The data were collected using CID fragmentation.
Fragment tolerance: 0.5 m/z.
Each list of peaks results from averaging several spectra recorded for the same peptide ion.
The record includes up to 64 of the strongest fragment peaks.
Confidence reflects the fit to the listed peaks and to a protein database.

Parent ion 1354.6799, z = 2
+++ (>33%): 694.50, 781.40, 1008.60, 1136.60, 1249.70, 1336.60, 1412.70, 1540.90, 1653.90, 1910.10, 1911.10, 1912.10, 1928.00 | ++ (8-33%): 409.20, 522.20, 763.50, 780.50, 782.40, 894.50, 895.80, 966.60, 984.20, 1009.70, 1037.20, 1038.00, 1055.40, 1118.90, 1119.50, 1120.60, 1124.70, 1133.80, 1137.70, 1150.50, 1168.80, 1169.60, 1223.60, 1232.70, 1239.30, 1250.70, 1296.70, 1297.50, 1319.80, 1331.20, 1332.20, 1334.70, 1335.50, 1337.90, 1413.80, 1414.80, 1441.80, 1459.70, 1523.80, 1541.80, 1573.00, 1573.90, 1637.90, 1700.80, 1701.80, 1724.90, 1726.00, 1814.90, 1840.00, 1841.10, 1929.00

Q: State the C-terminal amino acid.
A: That is arginine (R).

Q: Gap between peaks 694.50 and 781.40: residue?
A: With a residue mass of 87.03, serine (S) matches the gap of 86.90.

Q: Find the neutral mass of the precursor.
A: 2707.345 Da; that is (m/z − 1.00728) times 2.

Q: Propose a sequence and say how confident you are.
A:
  EEAIQQVADALQYLQNISGDIFSR 99%

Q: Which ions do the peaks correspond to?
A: 409.20 (y3), 522.20 (y4), 694.50 (y6), 763.50 (y7-H2O), 780.50 (b7-H2O), 781.40 (y7), 782.40 (y7 M+1), 894.50 (y8), 966.60 (b9-H2O), 1008.60 (y9), 1009.70 (y9 M+1), 1055.40 (b10), 1124.70 (y20-H2O²⁺), 1133.80 (y20²⁺), 1136.60 (y10), 1137.70 (y10 M+1), 1168.80 (b11), 1232.70 (y11-NH3), 1249.70 (y11), 1250.70 (y11 M+1), 1296.70 (b12), 1297.50 (b12 M+1), 1412.70 (y12), 1413.80 (y12 M+1), 1441.80 (b13-H2O), 1459.70 (b13), 1523.80 (y13-NH3), 1540.90 (y13), 1541.80 (y13 M+1), 1573.00 (b14), 1573.90 (b14 M+1), 1653.90 (y14), 1700.80 (b15), 1701.80 (b15 M+1), 1724.90 (y15), 1726.00 (y15 M+1), 1814.90 (b16), 1840.00 (y16), 1841.10 (y16 M+1), 1910.10 (b17-H2O), 1911.10 (y17), 1912.10 (y17 M+1), 1928.00 (b17), 1929.00 (b17 M+1)

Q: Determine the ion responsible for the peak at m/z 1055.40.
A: Ion: b10. m/z: 1055.40. Corresponds to the first 10 residues (EEAIQQVADA), charge 1+.

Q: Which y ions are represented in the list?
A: y3, y4, y6, y7, y8, y9, y10, y11, y12, y13, y14, y15, y16, y17 and y20.